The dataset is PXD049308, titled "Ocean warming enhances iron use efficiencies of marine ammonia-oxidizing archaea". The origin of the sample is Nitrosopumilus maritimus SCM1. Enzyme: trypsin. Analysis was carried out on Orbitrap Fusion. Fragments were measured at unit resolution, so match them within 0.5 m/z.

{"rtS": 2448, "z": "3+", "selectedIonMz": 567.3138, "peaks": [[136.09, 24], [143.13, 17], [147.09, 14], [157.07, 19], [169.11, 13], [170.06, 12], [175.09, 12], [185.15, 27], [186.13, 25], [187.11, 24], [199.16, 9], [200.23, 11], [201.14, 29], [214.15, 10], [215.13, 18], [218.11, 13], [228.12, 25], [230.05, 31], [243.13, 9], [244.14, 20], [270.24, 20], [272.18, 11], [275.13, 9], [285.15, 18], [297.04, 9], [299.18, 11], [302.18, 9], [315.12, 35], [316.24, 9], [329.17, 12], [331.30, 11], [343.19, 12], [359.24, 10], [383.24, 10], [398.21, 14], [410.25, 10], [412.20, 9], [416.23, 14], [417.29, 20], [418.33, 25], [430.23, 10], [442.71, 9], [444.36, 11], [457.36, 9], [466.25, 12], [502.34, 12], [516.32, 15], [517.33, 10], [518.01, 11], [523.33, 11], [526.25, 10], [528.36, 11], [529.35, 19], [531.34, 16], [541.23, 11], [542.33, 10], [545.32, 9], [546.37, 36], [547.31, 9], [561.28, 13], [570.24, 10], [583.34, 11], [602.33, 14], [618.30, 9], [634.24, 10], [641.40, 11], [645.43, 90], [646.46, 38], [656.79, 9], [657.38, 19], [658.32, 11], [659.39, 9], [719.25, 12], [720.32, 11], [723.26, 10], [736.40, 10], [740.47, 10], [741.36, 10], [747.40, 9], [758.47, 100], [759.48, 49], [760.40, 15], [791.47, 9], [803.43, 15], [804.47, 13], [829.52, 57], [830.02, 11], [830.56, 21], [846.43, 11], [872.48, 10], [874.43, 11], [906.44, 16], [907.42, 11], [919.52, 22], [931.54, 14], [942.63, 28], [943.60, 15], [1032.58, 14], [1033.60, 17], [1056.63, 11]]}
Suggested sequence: GGDISDVNLAIVQSIAK
How sure: secure, 99%
Alternative assignments: nothing close
Modified residues: none; Molecular formula: C73H126N20O26; Theoretical neutral mass: 1698.9152 Da; Explained intensity: 37%; Cleavages seen: 14 of 16; Source protein: Pre-mRNA processing ribonucleoprotein, binding domain protein (Nmar_1391, A9A3M5); Location: 213-229; Organism: Nitrosopumilus maritimus; Observed mass: 1698.920 Da; Stretches of unproven order: G1-D3
Fragment matches: 147.09 y1 | 201.14 y2-NH3 | 218.11 y2 | 230.05 b3 | 331.30 y3 | 343.19 b4 | 412.20 b5-H2O | 418.33 y4 | 430.23 b5 | 528.36 b11++ or y5-H2O | 545.32 b6 | 546.37 y5 | 547.31 y5 M+1 | 645.43 y6 | 646.46 y6 M+1 | 740.47 y7-H2O | 758.47 y7 | 759.48 y7 M+1 | 829.52 y8 | 942.63 y9 | 943.60 y9 M+1 | 1056.63 y10